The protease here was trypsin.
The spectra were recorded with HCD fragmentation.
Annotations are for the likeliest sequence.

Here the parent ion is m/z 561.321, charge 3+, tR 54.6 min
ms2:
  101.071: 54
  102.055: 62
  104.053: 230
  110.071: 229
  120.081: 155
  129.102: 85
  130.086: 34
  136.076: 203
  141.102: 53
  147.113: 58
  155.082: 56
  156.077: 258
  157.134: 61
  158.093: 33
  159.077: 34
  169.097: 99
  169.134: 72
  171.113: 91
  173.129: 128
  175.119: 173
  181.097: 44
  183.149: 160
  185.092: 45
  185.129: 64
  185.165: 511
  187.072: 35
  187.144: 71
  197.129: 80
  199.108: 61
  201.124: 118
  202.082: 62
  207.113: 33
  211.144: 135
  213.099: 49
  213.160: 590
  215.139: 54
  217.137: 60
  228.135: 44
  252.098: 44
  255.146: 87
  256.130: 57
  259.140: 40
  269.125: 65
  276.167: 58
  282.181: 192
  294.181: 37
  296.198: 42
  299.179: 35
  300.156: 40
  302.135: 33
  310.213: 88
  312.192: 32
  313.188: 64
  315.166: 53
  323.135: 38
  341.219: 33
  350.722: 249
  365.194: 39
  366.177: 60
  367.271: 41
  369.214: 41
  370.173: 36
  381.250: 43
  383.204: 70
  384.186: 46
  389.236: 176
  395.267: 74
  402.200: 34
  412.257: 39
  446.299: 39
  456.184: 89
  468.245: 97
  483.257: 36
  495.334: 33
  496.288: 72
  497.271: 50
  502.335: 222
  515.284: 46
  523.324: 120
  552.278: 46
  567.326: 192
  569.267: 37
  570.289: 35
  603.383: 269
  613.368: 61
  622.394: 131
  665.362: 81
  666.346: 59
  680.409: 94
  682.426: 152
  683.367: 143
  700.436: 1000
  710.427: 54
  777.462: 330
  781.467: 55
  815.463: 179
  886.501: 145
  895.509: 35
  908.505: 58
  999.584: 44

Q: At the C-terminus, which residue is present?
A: R, that is, arginine.

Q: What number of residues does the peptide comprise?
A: Its length is 16 residues.

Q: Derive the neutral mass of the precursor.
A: 1680.941 Da. Working: subtract the proton mass 1.00728 from the m/z, then multiply by 3.

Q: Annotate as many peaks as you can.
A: [(175.119, "y1 +R"), (276.167, "y2 +T"), (502.335, "y4 +LI"), (603.383, "y5 +T"), (700.436, "y6 +P"), (350.722, "y6^2"), (815.463, "y7 +D"), (886.501, "y8 +A"), (999.584, "y9 +L"), (201.124, "b2 +IS"), (515.284, "b5 +INS"), (683.367, "b7 +PA"), (158.093, "y1-NH3"), (259.140, "y2-NH3"), (682.426, "y6-H2O"), (296.198, "b3-H2O"), (497.271, "b5-H2O"), (665.362, "b7-H2O"), (666.346, "b7-NH3"), (173.129, "a2"), (256.130, "internal SPA"), (282.181, "internal PAL"), (294.181, "internal PTL-H2O"), (300.156, "internal LAD"), (312.192, "internal PTL"), (315.166, "internal SIN"), (369.214, "internal SPAL"), (370.173, "internal NSPA"), (402.200, "internal SINS"), (468.245, "internal PALAD")]

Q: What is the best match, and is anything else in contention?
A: ISINSPALADPTLITR (very strong)

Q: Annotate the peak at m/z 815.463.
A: m/z 815.463 is y7: the last 7 residues (DPTLITR), charge 1+.